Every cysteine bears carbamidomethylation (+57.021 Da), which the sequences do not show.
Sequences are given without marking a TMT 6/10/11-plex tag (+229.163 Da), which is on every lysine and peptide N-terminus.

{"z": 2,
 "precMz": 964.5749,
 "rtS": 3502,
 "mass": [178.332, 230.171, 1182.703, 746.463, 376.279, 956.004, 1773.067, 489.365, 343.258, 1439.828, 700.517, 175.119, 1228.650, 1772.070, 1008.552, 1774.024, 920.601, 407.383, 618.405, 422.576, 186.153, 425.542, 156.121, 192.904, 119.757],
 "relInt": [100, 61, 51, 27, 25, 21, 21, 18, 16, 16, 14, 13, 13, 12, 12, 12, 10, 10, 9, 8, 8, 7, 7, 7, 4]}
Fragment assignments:
  376.279 y1+ +K
  489.365 y2+ +L
  618.405 y3+ +E
  746.463 y4+ +Q
  1008.552 y6+ +FD
  1228.650 y8+ +GY
  343.258 b1+ +I
  700.517 b2+ +K
  920.601 b4+ +GY
  1182.703 b6+ +FD
  230.171 intact tag
ID: IKGYFDQELK [0.99]
Backbone bonds with an ion: 7 of 9; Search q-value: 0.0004; Protein's organism: Homo sapiens

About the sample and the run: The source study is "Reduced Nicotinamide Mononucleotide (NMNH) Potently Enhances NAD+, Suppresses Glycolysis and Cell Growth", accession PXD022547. Origin (species): Homo sapiens. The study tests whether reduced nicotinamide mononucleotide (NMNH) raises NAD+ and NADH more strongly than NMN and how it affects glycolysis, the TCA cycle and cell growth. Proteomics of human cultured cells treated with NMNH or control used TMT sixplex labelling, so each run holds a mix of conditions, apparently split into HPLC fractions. Sample details: material: cultured cells. The sample was digested using trypsin. Data were collected with HCD fragmentation on Orbitrap Fusion Lumos.